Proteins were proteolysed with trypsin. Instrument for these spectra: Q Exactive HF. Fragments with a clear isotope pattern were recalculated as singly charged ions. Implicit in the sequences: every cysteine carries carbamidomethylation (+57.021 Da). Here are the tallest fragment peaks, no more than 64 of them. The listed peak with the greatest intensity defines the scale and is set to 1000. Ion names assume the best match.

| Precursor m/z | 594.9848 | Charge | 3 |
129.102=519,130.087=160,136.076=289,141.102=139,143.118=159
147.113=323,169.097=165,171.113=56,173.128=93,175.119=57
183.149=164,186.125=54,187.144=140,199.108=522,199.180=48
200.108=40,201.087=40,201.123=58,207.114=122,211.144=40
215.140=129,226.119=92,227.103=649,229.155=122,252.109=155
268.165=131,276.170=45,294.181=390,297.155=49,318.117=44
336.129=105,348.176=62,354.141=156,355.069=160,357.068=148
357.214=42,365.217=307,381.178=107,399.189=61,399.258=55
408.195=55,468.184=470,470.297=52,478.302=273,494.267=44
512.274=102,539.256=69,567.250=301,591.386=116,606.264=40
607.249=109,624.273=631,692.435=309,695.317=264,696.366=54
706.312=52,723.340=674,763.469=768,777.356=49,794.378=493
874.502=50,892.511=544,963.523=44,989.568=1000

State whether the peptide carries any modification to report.
Negative.

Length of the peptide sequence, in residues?
Its length is 17 residues.

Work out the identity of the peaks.
y(1) 147.113, y(2) 294.181, y(3) 365.217, y(4) 478.302, y(5) 591.386, y(6) 692.435, y(7) 763.469, y(8) 892.511, y(9) 989.568, b(3) 354.141, b(4) 468.184, b(5) 567.250, b(6) 624.273, b(7) 723.340, b(8) 794.378, y(1)-H2O 129.102, y(1)-NH3 130.087, y(2)-H2O 276.170, y(8)-H2O 874.502, b(3)-H2O 336.129, b(6)-H2O 606.264, b(6)-NH3 607.249, b(7)-NH3 706.312, b(8)-NH3 777.356, a(5) 539.256, AP-CO internal 141.102, VA-CO internal 143.118, AP internal 169.097, VA internal 171.113, TL-CO internal 187.144, PE-CO internal 199.108, EA internal 201.087, TL internal 215.140, PE internal 227.103, HN internal 252.109, VAP internal 268.165, PEAT internal 399.189, ATLL internal 399.258, HNVG internal 408.195, PEATL internal 512.274

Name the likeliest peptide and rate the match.
SEHNVGVAPEATLLAFK
Probability: 0.99